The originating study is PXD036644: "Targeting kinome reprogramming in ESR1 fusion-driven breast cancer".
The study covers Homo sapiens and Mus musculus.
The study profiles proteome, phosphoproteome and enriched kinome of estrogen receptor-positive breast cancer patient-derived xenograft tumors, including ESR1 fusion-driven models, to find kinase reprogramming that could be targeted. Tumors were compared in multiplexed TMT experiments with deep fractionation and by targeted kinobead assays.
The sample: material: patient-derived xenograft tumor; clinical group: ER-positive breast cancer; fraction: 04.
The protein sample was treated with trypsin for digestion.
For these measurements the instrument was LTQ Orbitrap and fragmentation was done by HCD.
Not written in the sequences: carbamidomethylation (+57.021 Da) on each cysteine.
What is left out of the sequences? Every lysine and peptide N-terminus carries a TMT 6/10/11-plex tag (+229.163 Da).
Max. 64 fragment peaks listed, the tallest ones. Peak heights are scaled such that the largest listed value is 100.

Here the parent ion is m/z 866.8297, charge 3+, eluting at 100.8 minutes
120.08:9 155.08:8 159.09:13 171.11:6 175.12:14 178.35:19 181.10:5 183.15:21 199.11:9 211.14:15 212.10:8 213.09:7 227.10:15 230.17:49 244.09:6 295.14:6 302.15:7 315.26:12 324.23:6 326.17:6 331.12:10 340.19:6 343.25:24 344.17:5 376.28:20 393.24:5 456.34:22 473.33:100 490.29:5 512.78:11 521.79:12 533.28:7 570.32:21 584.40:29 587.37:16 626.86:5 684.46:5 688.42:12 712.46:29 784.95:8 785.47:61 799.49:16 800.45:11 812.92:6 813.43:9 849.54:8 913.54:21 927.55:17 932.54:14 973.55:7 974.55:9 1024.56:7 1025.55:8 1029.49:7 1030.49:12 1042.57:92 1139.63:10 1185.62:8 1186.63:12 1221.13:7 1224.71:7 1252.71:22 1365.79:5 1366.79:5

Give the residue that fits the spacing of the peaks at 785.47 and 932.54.
The spacing comes out at 147.07. That corresponds to phenylalanine (F), residue mass 147.07.

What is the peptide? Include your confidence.
* LLQQSQDPLLMGLFPTNPK (0.99)

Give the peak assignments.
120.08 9 F immonium
155.08 8 ?
159.09 13 ?
171.11 6 GL internal
175.12 14 ?
178.35 19 ?
181.10 5 PT-H2O internal
183.15 21 PL-CO internal
199.11 9 PT internal
211.14 15 PL internal
212.10 8 NP internal
213.09 7 DP internal
227.10 15 ?
230.17 49 cleaved tag
244.09 6 QD internal
295.14 6 ?
302.15 7 LMG internal
315.26 12 a1
324.23 6 PLL internal
326.17 6 DPL internal
331.12 10 SQD internal
340.19 6 ?
343.25 24 b1
344.17 5 ?
376.28 20 y1
393.24 5 y5 2+
456.34 22 b2
473.33 100 y2
490.29 5 ?
512.78 11 ?
521.79 12 ?
533.28 7 ?
570.32 21 ?
584.40 29 b3
587.37 16 y3
626.86 5 ?
684.46 5 a4
688.42 12 y4
712.46 29 b4
784.95 8 ?
785.47 61 y5
799.49 16 b5
800.45 11 ?
812.92 6 ?
813.43 9 ?
849.54 8 ?
913.54 21 ?
927.55 17 b6
932.54 14 y6
973.55 7 ?
974.55 9 ?
1024.56 7 b7-H2O
1025.55 8 b7-NH3
1029.49 7 ?
1030.49 12 ?
1042.57 92 b7
1139.63 10 b8
1185.62 8 ?
1186.63 12 ?
1221.13 7 ?
1224.71 7 a9
1252.71 22 b9
1365.79 5 b10
1366.79 5 b10 isotope

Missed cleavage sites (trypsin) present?
None present.

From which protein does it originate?
Unconventional myosin-XIX (MYO19, Q96H55, Homo sapiens), residues 558 to 576.